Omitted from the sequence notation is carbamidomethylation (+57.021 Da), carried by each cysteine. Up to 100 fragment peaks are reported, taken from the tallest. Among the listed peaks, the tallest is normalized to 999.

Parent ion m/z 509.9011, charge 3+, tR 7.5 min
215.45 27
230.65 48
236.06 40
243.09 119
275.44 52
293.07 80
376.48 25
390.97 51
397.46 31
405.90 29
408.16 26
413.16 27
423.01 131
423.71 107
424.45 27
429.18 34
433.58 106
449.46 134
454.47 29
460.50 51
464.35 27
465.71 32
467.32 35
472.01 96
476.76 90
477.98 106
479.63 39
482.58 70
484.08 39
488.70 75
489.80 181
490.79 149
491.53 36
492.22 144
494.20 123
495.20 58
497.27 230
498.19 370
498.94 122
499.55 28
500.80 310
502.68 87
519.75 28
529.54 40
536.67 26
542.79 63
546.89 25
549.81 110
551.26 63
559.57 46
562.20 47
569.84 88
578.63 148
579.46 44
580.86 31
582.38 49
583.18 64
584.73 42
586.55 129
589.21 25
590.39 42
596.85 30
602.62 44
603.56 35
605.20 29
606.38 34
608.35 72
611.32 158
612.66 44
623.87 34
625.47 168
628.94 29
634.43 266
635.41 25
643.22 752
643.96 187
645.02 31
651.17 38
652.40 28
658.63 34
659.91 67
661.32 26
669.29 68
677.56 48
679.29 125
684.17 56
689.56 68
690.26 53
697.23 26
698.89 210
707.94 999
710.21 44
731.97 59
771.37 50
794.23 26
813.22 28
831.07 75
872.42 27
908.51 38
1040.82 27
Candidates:
1. IEEM[Oxidation]THSVGHSER (prob. 0.99)
Mods: oxidation on M4
Elemental formula: C61H98N20O24S
Theoretical neutral mass: 1526.6784 Da
Precursor mass error: +2.0 ppm
Cleavages seen: 8 of 12
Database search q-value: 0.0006
Species: Trichococcus patagoniensis
Peaks accounted for: {"y5++": 293.07, "y7": 771.37, "y8": 908.51, "y10++": 578.63, "y11++": 643.22, "y12++": 707.94, "b2": 243.09, "b7++": 423.01, "b9++": 500.80, "y11-H2O++": 634.43, "y12-H2O++": 698.89}

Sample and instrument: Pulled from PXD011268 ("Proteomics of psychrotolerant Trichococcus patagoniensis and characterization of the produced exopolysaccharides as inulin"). Sample source (organism): Trichococcus patagoniensis. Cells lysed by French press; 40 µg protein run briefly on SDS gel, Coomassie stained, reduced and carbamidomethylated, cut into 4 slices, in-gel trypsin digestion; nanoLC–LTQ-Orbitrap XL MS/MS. Protease for the digest: trypsin. How were the ions fragmented? By CID. Fragments were measured at unit resolution, so match them within 0.5 m/z.